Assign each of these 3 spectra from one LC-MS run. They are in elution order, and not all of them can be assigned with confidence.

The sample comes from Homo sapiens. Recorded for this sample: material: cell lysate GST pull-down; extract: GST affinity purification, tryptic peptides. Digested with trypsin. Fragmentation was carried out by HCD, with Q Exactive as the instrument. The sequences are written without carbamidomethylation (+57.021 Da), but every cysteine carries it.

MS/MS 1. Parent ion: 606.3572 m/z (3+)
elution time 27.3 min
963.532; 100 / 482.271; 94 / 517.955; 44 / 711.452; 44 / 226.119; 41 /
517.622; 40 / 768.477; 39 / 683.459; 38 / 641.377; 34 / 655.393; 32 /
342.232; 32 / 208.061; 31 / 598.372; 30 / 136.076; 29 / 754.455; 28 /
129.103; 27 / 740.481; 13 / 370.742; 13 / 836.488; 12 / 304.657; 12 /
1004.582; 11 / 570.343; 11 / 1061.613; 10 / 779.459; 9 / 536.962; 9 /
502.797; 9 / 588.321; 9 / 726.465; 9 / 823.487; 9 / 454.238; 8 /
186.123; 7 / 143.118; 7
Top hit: unassigned
Measured neutral mass: 1816.050 Da

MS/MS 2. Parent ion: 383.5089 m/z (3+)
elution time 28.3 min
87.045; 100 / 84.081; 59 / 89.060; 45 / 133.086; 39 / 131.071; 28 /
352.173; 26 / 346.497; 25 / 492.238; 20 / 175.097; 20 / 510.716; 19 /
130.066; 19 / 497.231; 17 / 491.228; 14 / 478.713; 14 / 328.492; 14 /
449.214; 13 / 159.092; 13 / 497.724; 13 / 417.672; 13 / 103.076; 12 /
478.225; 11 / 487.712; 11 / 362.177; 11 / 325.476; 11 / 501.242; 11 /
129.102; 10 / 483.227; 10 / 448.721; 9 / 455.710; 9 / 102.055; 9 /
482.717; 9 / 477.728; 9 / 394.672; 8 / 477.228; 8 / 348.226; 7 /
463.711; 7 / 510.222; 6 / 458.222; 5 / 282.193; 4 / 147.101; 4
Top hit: no peptide assigned
Measured neutral mass: 1147.505 Da

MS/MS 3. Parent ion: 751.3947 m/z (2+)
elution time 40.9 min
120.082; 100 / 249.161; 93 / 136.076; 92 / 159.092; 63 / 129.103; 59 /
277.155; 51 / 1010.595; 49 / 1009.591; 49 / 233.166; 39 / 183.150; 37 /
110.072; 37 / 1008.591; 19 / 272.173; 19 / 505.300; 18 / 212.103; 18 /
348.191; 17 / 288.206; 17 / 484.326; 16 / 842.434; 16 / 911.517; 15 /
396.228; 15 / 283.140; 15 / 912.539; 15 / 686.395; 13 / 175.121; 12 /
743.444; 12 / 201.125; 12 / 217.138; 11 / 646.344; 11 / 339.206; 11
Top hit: no reliable match
Measured neutral mass: 1500.775 Da